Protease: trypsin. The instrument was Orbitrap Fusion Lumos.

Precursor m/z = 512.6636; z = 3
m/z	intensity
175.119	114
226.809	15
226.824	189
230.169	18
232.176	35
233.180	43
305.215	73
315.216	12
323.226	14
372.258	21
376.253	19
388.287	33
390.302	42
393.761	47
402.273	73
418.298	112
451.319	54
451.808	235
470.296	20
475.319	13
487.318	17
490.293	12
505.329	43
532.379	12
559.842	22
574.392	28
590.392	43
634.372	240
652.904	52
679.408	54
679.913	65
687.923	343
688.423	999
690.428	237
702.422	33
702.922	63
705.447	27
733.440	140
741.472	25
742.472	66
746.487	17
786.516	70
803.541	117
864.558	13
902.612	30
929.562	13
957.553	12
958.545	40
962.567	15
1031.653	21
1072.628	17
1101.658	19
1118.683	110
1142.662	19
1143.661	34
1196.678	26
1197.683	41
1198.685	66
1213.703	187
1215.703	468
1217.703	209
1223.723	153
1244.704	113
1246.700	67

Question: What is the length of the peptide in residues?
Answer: The peptide is 8 residues long.

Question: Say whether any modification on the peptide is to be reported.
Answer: Yes - a TMTpro tag on the N-terminus and a TMTpro tag on K7.

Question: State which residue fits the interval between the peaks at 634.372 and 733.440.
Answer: Gap: 99.068 | Match: valine (V) | Residue mass: 99.068

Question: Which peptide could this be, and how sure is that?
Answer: (tmtpro)-ISEVPVK(tmtpro)R
Assignment confidence: 0.99

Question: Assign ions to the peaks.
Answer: {"y1": 175.119, "y4": 803.541, "y4^2+": 402.273, "y5": 902.612, "y5^2+": 451.808, "y6": 1031.653, "y7": 1118.683, "y7^2+": 559.842, "b1": 418.298, "b2": 505.329, "b3": 634.372, "b4": 733.440, "b6": 929.562, "y2-NH3": 590.392, "y4-NH3": 786.516, "y4-NH3^2+": 393.761, "y7-NH3": 1101.658, "b2-H2O": 487.318, "a1": 390.302, "a4": 705.447, "intact tag": 305.215}

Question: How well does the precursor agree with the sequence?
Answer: Using the theoretical m/z of 512.6637, one obtains an error of -0.2 ppm.

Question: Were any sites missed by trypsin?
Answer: 1 missed: after K7.

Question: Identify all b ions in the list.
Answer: b1, b2, b3, b4 and b6.

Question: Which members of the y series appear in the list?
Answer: y1, y4, y5, y6 and y7.